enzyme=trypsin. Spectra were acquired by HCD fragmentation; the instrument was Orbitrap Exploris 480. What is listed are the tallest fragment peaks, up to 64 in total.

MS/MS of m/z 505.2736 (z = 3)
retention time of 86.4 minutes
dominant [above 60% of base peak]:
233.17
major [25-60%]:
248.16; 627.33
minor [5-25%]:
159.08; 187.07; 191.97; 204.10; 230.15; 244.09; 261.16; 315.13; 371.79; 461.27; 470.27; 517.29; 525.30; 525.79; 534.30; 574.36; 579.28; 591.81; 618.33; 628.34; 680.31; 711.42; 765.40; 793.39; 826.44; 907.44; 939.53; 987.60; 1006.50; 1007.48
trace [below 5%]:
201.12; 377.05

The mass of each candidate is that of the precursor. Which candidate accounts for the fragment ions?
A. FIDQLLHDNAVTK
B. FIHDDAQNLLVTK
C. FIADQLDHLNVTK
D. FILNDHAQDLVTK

Which one? C, FIADQLDHLNVTK. The b and y ions that match come to 3 for A, 3 for B, 11 for C and 3 for D.

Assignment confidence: high
Fragment annotation: 233.17 = a2, 627.33 = y11(2+), 248.16 = y2, 826.44 = y7, 525.79 = y9-17(2+), 939.53 = y8, 315.13 = ADQ internal, 711.42 = y6, 461.27 = y4, 591.81 = y10(2+), 187.07 = AD internal, 574.36 = y5, 618.33 = y11-18(2+), 261.16 = b2, 525.30 = y9-18(2+), 244.09 = DQ internal, 159.08 = AD-28 internal, 230.15 = y2-18, 534.30 = y9(2+), 470.27 = y8(2+), 201.12 = VT internal